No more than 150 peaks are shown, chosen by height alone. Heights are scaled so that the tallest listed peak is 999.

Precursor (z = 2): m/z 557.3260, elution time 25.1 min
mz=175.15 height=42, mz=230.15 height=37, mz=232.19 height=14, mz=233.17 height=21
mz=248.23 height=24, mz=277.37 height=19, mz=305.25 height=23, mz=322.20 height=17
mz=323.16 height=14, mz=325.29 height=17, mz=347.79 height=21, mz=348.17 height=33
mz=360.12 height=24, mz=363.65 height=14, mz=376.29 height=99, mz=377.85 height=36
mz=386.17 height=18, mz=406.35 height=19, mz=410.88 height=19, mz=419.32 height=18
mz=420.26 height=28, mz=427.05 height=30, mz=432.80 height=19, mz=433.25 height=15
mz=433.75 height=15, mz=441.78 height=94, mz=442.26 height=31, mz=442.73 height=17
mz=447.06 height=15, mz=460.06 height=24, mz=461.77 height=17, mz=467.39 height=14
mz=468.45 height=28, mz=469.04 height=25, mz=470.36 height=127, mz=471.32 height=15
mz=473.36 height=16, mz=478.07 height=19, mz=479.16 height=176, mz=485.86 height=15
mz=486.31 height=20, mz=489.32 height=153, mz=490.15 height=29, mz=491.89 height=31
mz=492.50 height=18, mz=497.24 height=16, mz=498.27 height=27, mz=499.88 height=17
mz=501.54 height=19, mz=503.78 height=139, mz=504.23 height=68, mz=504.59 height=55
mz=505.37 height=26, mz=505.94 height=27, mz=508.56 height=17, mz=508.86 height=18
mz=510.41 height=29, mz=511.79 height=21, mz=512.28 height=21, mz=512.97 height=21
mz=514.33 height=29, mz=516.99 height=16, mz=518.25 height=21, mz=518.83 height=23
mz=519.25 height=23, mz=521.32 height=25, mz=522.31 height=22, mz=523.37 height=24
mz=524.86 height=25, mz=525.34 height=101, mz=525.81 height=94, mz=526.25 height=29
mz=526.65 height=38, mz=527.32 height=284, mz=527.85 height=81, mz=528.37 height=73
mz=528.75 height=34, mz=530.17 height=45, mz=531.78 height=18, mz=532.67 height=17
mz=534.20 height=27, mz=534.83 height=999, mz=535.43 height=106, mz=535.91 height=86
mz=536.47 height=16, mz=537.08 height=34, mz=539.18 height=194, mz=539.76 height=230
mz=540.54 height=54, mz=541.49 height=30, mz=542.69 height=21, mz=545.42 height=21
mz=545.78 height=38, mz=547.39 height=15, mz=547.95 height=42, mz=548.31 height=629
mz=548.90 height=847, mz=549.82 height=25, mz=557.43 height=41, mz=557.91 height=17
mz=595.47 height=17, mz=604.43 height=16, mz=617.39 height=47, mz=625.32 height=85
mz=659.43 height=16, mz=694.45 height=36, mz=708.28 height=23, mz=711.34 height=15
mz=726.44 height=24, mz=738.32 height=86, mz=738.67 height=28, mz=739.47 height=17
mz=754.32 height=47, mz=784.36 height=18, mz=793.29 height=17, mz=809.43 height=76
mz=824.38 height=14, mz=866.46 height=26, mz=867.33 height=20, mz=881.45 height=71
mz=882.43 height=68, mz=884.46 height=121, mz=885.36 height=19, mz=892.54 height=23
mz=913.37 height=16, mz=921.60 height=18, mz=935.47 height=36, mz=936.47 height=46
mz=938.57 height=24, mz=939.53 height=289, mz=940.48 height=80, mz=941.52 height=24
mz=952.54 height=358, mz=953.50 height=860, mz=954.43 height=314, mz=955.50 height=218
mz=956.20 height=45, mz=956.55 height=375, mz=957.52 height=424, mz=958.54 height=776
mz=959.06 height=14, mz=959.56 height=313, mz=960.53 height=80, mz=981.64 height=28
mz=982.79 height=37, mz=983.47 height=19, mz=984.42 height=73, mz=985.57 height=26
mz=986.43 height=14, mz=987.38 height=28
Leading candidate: [+304.2071]-ALAGHQGR
Probability: 0.95
Chemical formula: C41[13C]7H81N15[15N]2O13
Calculated monoisotopic mass: 1112.6375 Da
Precursor mass error: -0.1 ppm
Cleavages seen: 6 of 7
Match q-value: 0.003
Source protein: Microtubule-actin cross-linking factor 1, isoforms 1/2/3/4/5 (MACF1, Q9UPN3)
Species: Homo sapiens
Peak identities: 175.15 (y1); 348.17 (a1); 360.12 (y3); 376.29 (b1); 441.78 (b6++); 470.36 (b7++); 489.32 (b2); 490.15 (b2 iso1); 548.31 (precursor-H2O++); 617.39 (b4); 625.32 (y6); 738.32 (y7); 754.32 (b5); 939.53 (b7); 940.48 (b7 iso1)

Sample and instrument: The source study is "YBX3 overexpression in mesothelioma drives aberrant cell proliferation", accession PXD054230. The origin of the sample is Homo sapiens. Conditions of this sample: material: cultured cells; mixed conditions: mesothelioma patient-derived cell lines 7T, 8T, 13T and healthy primary control cells. Digestion of the proteins employed trypsin. Fragmentation: CID; instrument: Orbitrap Fusion Lumos. Fragment masses are of low resolution, good to about 0.5 m/z.